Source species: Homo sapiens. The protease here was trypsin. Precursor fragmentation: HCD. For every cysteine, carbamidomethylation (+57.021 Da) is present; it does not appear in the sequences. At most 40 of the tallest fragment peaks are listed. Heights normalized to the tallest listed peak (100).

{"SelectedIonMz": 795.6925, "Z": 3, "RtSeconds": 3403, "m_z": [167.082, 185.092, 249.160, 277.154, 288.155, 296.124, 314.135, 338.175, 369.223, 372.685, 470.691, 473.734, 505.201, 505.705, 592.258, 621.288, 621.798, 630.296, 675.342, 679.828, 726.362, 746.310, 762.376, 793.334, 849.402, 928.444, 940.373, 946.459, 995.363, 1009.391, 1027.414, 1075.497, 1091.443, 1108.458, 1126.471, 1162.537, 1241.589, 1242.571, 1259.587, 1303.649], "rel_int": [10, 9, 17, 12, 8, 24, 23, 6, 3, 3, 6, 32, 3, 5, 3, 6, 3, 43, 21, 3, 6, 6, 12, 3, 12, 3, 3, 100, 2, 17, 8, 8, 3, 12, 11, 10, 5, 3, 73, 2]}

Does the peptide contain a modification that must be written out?
Modified: yes (oxidation on M8).

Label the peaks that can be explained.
{"y6": 675.342, "y6^2": 338.175, "y7 +S": 762.376, "y8 +S": 849.402, "y9 +P": 946.459, "y9^2": 473.734, "y10 +E": 1075.497, "y11 +S": 1162.537, "y12 +P": 1259.587, "y12^2": 630.296, "y13^2 +V": 679.828, "b2 +YL": 277.154, "b5 +AED": 592.258, "b7 +SN": 793.334, "b8 +M(ox)": 940.373, "b9 +S": 1027.414, "b10 +V": 1126.471, "y7-H2O^2": 372.685, "y9-H2O": 928.444, "y12-H2O": 1241.589, "y12-NH3": 1242.571, "y12-H2O^2": 621.288, "b9-H2O": 1009.391, "b10-H2O": 1108.458, "a2": 249.160, "internal-PS-H2O": 167.082, "internal-PS": 185.092, "internal-PSE-H2O": 296.124, "internal-PSE": 314.135}

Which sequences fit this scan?
YLAEDSNM(ox)SVPSEPSSPQSSTR
Estimated confidence: high